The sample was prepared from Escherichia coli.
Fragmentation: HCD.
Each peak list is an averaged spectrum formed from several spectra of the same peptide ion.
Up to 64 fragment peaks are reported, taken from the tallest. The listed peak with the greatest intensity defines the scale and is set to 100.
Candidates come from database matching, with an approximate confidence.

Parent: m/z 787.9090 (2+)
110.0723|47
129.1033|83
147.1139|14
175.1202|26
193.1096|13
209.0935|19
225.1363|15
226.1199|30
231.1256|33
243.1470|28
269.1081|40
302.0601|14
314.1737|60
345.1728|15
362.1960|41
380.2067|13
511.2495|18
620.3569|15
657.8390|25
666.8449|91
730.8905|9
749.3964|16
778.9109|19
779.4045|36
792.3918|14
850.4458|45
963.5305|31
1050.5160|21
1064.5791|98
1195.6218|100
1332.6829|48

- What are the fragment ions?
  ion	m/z
y1	175.1202
y5	620.3569
y6	749.3964
y7	850.4458
y8	963.5305
y9	1064.5791
y10	1195.6218
y11	1332.6829
y11++	666.8449
y12++	730.8905
b2	243.1470
b3	380.2067
b4	511.2495
y11-H2O++	657.8390
b2-H2O	225.1363
b2-NH3	226.1199
b3-H2O	362.1960
precursor-H2O++	778.9109
precursor-NH3++	779.4045
internal HM	269.1081
Imm-H	110.0723

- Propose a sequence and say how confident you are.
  {"NKHMTITEFVAQR": "confident"}

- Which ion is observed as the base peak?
  m/z 1195.6218 is identified as y10, representing the last 10 residues (MTITEFVAQR), charge 1+.

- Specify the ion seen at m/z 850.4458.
  For m/z 850.4458, the assignment is y7: the last 7 residues (TEFVAQR), charge 1+.

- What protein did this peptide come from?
  HTH-type transcriptional regulator UidR (uidR, P0ACT6), residues 124 to 136.